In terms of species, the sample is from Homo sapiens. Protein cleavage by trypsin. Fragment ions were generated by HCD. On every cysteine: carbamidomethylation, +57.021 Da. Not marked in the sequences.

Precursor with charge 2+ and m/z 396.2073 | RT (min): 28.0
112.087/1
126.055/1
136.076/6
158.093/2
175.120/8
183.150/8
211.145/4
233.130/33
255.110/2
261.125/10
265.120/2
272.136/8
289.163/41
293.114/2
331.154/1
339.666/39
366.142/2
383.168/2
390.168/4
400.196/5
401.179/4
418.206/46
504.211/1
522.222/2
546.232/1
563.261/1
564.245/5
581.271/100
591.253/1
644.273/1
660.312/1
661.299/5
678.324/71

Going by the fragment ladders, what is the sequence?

For precursor m/z 396.2073 and charge 2+: neutral mass 790.400 Da.

From a start of water plus a proton (19.018), the y ions read from the C-terminal end:
y1 175.120: +156.102 = R
y2 289.163: +114.043 = N
y3 418.206: +129.043 = E
y4 581.271: +163.065 = Y
y5 678.324: +97.053 = P
Mass difference, last y ion to MH+: 113.08 = L/I

IPYENR is the matched peptide, and its calculated mass is 790.397 Da. These steps cannot tell L from I.

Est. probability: 0.99
Identified fragments:
mz,ion
112.09,immonium R-NH3
136.08,immonium Y
158.09,y1-NH3+
175.12,y1+
183.15,a2+
211.15,b2+
233.13,internal PY-CO
261.13,internal PY
265.12,internal YE-CO
272.14,y2-NH3+
289.16,y2+
293.11,internal YE
331.15,y5-NH3++
339.67,y5++
390.17,internal PYE
400.20,y3-H2O+
401.18,y3-NH3+
418.21,y3+
504.21,internal PYEN
563.26,y4-H2O+
564.25,y4-NH3+
581.27,y4+
660.31,y5-H2O+
661.30,y5-NH3+
678.32,y5+